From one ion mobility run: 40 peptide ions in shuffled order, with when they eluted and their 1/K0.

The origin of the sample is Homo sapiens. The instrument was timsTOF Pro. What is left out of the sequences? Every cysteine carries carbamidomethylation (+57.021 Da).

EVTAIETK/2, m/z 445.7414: 22.0 min, 1/K0 0.791
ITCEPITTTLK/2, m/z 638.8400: 44.4 min, 1/K0 0.947
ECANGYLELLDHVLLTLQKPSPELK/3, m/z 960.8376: 104.1 min, 1/K0 1.149
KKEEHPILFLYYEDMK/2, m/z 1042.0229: 60.0 min, 1/K0 1.188
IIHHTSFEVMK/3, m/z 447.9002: 28.8 min, 1/K0 0.827
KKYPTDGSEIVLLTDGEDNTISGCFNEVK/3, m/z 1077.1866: 71.0 min, 1/K0 1.084
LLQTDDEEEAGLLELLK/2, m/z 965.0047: 93.3 min, 1/K0 1.149
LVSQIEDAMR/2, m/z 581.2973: 49.0 min, 1/K0 0.873
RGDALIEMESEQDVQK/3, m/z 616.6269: 43.1 min, 1/K0 0.900
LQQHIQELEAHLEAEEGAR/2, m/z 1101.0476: 50.5 min, 1/K0 1.231
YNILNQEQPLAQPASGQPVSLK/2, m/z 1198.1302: 66.9 min, 1/K0 1.262
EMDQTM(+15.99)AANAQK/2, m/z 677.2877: 16.6 min, 1/K0 0.946
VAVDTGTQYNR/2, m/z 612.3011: 26.9 min, 1/K0 0.881
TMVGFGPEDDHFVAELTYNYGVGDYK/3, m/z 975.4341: 88.8 min, 1/K0 1.014
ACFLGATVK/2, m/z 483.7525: 41.9 min, 1/K0 0.825
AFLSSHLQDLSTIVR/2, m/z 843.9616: 70.6 min, 1/K0 1.126
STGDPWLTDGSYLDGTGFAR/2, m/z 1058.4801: 79.6 min, 1/K0 1.193
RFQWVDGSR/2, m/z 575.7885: 33.4 min, 1/K0 0.887
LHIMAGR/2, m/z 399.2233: 21.5 min, 1/K0 0.771
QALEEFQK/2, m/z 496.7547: 30.9 min, 1/K0 0.860
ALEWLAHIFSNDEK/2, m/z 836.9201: 85.4 min, 1/K0 1.107
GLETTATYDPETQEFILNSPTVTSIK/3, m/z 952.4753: 81.7 min, 1/K0 1.050
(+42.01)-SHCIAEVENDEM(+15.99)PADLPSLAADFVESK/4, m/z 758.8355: 75.6 min, 1/K0 0.885
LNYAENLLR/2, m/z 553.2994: 53.3 min, 1/K0 0.882
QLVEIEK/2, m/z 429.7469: 33.1 min, 1/K0 0.835
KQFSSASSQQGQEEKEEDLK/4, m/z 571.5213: 21.6 min, 1/K0 0.834
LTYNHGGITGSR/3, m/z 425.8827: 23.2 min, 1/K0 0.757
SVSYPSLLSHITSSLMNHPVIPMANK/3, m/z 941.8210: 94.1 min, 1/K0 1.081
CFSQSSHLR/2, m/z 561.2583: 17.2 min, 1/K0 0.905
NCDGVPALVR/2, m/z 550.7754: 41.8 min, 1/K0 0.862
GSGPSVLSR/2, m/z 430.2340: 24.4 min, 1/K0 0.773
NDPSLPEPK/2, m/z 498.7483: 31.7 min, 1/K0 0.822
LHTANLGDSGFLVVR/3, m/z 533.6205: 58.3 min, 1/K0 0.799
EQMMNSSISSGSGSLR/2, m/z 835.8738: 40.2 min, 1/K0 1.055
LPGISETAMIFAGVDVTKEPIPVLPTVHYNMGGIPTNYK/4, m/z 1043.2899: 102.0 min, 1/K0 1.102
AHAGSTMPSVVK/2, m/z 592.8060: 23.7 min, 1/K0 0.901
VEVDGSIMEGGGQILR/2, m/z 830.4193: 64.0 min, 1/K0 1.041
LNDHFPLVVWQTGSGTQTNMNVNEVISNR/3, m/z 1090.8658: 82.4 min, 1/K0 1.067
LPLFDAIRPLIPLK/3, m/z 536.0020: 99.0 min, 1/K0 0.878
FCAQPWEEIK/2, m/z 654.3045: 57.7 min, 1/K0 0.972